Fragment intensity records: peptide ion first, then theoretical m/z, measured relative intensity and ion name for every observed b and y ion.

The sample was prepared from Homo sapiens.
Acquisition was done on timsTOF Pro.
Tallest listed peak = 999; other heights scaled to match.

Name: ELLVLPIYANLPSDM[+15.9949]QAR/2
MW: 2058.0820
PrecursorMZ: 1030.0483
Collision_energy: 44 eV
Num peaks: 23
243.1339 171 b2
246.1561 93 y2
356.2180 837 b3
374.2146 298 y3
455.2864 999 b4
521.2501 113 y4
568.3705 730 b5
636.2770 29 y5
665.4232 278 b6
723.3090 191 y6
778.5073 119 b7
820.3618 733 y7
933.4459 98 y8
941.5706 191 b8
1012.6077 93 b9
1047.4888 133 y9
1118.5259 133 y10
1126.6506 87 b10
1239.7347 81 b11
1281.5892 101 y11
1394.6732 96 y12
1491.7261 29 y13
1604.8101 122 y14

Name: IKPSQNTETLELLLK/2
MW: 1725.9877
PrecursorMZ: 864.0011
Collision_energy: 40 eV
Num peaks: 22
242.1863 991 b2
260.1969 639 y2
373.2809 254 y3
426.2711 401 b4
486.3650 794 y4
554.3297 459 b5
615.4076 647 y5
668.3726 385 b6
728.4916 188 y6
769.4203 82 b7
829.5393 999 y7
898.4629 467 b8
958.5819 401 y8
1059.6296 311 y9
1112.5946 98 b10
1173.6725 197 y10
1241.6372 418 b11
1301.7311 172 y11
1354.7213 450 b12
1388.7632 483 y12
1467.8053 197 b13
1485.8159 450 y13

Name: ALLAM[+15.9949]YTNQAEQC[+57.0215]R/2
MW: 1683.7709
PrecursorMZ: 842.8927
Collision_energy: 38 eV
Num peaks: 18
298.2125 215 b3
335.1496 405 y2
369.2496 427 b4
463.2082 999 y3
516.2850 370 b5
592.2508 382 y4
663.2879 285 y5
679.3484 202 b6
780.3961 221 b7
791.3464 247 y6
894.4390 202 b8
905.3894 386 y7
1006.4371 519 y8
1022.4976 209 b9
1093.5347 139 b10
1169.5004 411 y9
1316.5358 126 y10
1387.5729 32 y11

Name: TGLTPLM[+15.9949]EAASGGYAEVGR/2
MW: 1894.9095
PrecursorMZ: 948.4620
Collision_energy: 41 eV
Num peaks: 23
232.1404 687 y2
272.1605 623 b3
331.2088 698 y3
373.2082 698 b4
460.2514 537 y4
531.2885 301 y5
583.3450 537 b6
694.3519 741 y6
730.3804 612 b7
751.3734 333 y7
808.3948 999 y8
859.4230 419 b8
895.4268 440 y9
930.4601 655 b9
966.4639 870 y10
1001.4972 505 b10
1037.5011 376 y11
1166.5437 462 y12
1202.5721 118 b13
1313.5791 580 y13
1436.6726 483 b15
1523.7158 752 y15
1565.7152 451 b16

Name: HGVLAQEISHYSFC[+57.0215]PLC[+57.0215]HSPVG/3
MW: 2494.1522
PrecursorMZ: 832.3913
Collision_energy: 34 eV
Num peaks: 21
272.1605 607 y3
294.1561 500 b3
359.1925 960 y4
478.2773 470 b5
496.2514 833 y5
536.7803 735 b10(2+)
618.3120 353 b11(2+)
661.8280 421 b12(2+)
712.3103 294 y12(2+)
735.3784 598 b7
824.3558 607 y14(2+)
848.4625 999 b8
935.4945 343 b9
1000.4613 235 b17(2+)
1009.4484 353 y17(2+)
1026.4496 617 y9
1068.9907 441 b18(2+)
1101.5090 881 y19(2+)
1112.5067 509 b19(2+)
1151.0432 264 y20(2+)
1179.5540 578 y21(2+)

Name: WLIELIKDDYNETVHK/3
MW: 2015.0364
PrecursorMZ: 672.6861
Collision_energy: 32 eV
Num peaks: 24
284.1717 266 y2
300.1707 707 b2
413.2547 402 b3
484.2878 551 y4
506.2973 240 b8(2+)
542.2973 298 b4
613.3304 357 y5
624.7964 837 y10(2+)
655.3813 376 b5
681.3384 500 y11(2+)
702.3639 182 b11(2+)
727.3734 214 y6
737.8804 753 y12(2+)
802.4017 597 y13(2+)
858.9438 999 y14(2+)
890.4366 272 y7
915.4858 253 y15(2+)
935.4727 545 b15(2+)
1005.4636 162 y8
1011.5873 279 b8
1120.4906 162 y9
1126.6143 71 b9
1248.5854 253 y10
1361.6696 65 y11

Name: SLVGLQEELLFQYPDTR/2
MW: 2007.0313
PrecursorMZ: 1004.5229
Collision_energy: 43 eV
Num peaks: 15
276.1666 637 y2
300.1918 715 b3
357.2133 500 b4
488.2463 862 y4
598.3559 529 b6
651.3097 999 y5
727.3985 696 b7
779.3682 490 y6
926.4366 656 y7
969.5251 401 b9
1039.5208 98 y8
1082.6093 225 b10
1281.6473 235 y10
1357.7362 392 b12
1538.7485 98 y12

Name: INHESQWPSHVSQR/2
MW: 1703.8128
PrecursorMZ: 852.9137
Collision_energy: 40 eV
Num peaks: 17
365.1932 260 b3
390.2096 445 y3
489.2780 378 y4
494.2358 890 b4
581.2678 386 b5
626.3369 428 y5
709.3264 529 b6
713.3689 529 y6
810.4217 999 y7
895.4057 529 b7
996.5010 462 y8
1079.4905 378 b9
1124.5596 101 y9
1211.5916 445 y10
1216.5494 101 b10
1315.6178 437 b11
1340.6342 84 y11

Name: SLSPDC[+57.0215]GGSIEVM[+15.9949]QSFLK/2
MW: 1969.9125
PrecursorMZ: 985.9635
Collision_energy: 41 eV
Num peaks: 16
288.1554 577 b3
407.2653 781 y3
494.2973 999 y4
500.2351 704 b5
622.3559 166 y5
660.2657 141 b6
717.2872 577 b7
769.3913 679 y6
774.3087 679 b8
861.3407 435 b9
868.4597 525 y7
974.4247 346 b10
997.5023 781 y8
1103.4674 128 b11
1254.6399 359 y11
1311.6613 563 y12

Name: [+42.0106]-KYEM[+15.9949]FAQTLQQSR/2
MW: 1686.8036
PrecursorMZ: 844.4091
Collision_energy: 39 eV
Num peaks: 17
262.1510 999 y2
334.1761 635 b2
390.2096 906 y3
463.2187 364 b3
518.2681 280 y4
610.2542 243 b4
631.3522 663 y5
732.3999 364 y6
757.3226 383 b5
828.3597 103 b6
860.4584 551 y7
931.4955 93 y8
956.4182 373 b7
1057.4659 215 b8
1078.5640 299 y9
1170.5499 103 b9
1354.6420 93 y11